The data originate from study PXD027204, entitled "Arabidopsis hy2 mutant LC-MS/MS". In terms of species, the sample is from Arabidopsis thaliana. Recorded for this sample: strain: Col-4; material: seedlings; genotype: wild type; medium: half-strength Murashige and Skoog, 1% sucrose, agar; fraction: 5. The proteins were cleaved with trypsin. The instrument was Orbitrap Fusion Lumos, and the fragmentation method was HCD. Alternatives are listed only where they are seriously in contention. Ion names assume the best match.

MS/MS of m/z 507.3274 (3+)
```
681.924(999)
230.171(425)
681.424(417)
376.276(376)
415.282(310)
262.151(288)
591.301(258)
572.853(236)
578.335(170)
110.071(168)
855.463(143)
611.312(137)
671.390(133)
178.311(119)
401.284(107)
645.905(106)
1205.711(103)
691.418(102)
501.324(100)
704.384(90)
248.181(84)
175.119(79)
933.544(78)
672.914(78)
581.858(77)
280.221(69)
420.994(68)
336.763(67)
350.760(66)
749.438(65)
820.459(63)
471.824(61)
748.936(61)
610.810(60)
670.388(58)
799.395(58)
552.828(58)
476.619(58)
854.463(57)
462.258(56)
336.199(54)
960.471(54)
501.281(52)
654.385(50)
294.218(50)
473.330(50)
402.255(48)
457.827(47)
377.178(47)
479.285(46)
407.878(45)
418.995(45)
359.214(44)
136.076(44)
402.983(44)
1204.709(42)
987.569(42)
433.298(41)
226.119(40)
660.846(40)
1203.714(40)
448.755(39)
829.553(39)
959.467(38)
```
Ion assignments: 230.17 cleaved tag; 376.28 y1; 415.28 b3²⁺; 572.85 b6²⁺; 578.34 y3; 691.42 y4; 501.32 prec-H2O³⁺; 933.54 y6; 350.76 b2²⁺; 820.46 y5; 471.82 b4²⁺; 294.22 b1²⁺; 829.55 b3
Rank 1: (+229.16)-K(+229.16)LEISDK(+229.16) (possible, 50%) or (+229.16)-K(+229.16)LELSDK(+229.16) (possible, 50%)
Neutral mass: 1518.960 Da
Likely co-fragmented peptide: (+229.16)-MTEIVHQRPPIDDSR (4+, m/z 506.52): 175.12 y1; 262.15 y2; 377.18 y3; 462.26 b2; 591.30 b3; 704.38 b4; 799.40 y7